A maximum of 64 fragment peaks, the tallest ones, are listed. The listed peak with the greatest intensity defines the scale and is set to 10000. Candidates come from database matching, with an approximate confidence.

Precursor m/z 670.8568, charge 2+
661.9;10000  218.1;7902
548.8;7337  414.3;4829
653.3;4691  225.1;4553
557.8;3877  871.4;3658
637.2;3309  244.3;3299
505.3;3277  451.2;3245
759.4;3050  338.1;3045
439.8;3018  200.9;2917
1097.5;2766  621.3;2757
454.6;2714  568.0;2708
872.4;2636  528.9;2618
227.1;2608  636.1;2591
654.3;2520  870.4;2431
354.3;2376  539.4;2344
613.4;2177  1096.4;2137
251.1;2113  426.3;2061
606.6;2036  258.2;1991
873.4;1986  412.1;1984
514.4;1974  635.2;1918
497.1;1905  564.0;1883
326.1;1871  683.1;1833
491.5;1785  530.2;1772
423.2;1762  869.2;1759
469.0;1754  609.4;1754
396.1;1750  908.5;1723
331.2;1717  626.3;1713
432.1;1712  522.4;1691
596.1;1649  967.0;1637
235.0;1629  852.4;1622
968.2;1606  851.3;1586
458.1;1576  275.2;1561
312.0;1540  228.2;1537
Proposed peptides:
1) LISHLDDDTIAK (prob. 98%)
Formula: C58H97N15O21
Bonds covered: 6 of 11
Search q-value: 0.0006
From protein: Alkanesulfonate monooxygenase (ssuD, P40402)
Neutral mass: 1339.699 Da
Fragment ions: 661.9 -> parent-H2O²⁺, 218.1 -> y2, 557.8 -> y10²⁺, 451.2 -> b4, 1097.5 -> y10-NH3, 227.1 -> b2, 514.4 -> y9²⁺, 423.2 -> a4, 331.2 -> y3, 432.1 -> y4

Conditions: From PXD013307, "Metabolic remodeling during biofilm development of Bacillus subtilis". Biological source: Bacillus subtilis subsp. subtilis NCIB 3610 = ATCC 6051 = DSM 10. Sample conditions: strain: NCIB 3610; material: pellicle biofilm cells; time: 32 h. The peptides come from proteins digested with trypsin. Acquired with HCD fragmentation. Fragment masses are of low resolution, good to about 0.5 m/z.